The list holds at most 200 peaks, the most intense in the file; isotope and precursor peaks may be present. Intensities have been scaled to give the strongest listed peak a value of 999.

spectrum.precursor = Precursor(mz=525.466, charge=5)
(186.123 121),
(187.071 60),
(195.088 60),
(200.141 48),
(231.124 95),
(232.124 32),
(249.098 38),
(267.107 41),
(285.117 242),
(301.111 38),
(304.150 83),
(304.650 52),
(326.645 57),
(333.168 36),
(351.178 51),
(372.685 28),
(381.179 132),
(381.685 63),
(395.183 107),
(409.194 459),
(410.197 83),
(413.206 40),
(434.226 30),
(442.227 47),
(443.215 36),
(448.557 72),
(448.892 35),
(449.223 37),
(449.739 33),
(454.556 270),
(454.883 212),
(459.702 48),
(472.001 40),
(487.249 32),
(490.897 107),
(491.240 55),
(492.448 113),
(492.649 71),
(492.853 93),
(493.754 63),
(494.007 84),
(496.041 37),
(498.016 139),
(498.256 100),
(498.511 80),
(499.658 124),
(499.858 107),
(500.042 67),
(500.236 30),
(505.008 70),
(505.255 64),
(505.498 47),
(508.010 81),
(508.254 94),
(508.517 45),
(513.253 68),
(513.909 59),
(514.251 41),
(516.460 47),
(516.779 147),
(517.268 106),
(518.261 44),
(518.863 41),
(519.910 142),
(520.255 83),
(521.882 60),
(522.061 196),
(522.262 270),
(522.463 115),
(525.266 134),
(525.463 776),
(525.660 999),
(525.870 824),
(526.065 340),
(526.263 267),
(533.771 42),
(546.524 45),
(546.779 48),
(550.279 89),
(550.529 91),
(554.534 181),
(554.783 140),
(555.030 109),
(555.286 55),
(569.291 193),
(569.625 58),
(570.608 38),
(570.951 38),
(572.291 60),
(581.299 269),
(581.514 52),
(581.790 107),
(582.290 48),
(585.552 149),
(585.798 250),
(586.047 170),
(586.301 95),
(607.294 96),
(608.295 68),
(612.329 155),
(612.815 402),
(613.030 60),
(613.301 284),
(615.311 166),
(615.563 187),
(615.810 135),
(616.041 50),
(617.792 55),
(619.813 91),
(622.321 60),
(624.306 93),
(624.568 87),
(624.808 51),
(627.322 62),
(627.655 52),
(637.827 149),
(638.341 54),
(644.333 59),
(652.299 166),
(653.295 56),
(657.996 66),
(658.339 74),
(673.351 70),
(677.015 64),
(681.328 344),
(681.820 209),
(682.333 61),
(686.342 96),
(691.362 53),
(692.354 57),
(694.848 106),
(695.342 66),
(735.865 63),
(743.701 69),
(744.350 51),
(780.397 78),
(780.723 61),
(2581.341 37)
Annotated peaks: precursor^5 iso1 = 525.660 | precursor^5 = 525.463 | b3 = 409.194 | precursor-NH3^5 iso1 = 522.262 | y2 = 285.117 | precursor-NH3^5 = 522.061 | b5 = 652.299 | y15+++ = 612.329 | precursor-NH3^5 iso2 = 522.463 | b6++ = 395.183 | y5 = 607.294 | y4 = 550.279 | b3 iso1 = 410.197 | y5++ = 304.150 | b19+++ = 780.397 | y5 iso1 = 608.295 | y16+++ = 657.996 | y17+++ = 677.015 | b15+++ = 627.322 | b5++ = 326.645 | y5++ iso1 = 304.650 | b15+++ iso1 = 627.655 | y6 = 744.350 | b7++ = 459.702 | y2-H2O = 267.107 | y3 = 413.206 | y8-NH3++ = 449.223 | y6++ = 372.685
First choice: RHDWGHEKQRKHNLGHGHKHE
Probability correct: 90%
Formula: C112H167N45O30
Monoisotopic mass: 2622.2925 Da
Matched intensity: 29%
Bond coverage: 10 of 20
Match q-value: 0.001
Protein match: Kininogen-1 (KNG1, P01042)

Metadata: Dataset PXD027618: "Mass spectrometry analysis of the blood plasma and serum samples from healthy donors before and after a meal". Organism(s): Homo sapiens. Healthy donors gave serum before a meal and 3, 5, 7 and 9 h after a meal to follow how microbiota-derived (non-human) peptides in the bloodstream change over time after food intake. Serum peptidomes were searched against a combined human and human-microbiota protein database. Sample conditions: material: blood serum; clinical group: healthy; extract: endogenous peptides (below 10 kDa ultrafiltrate, C18 desalted). No protease digestion was performed before the peptides were measured. The instrument in this experiment was Q Exactive HF.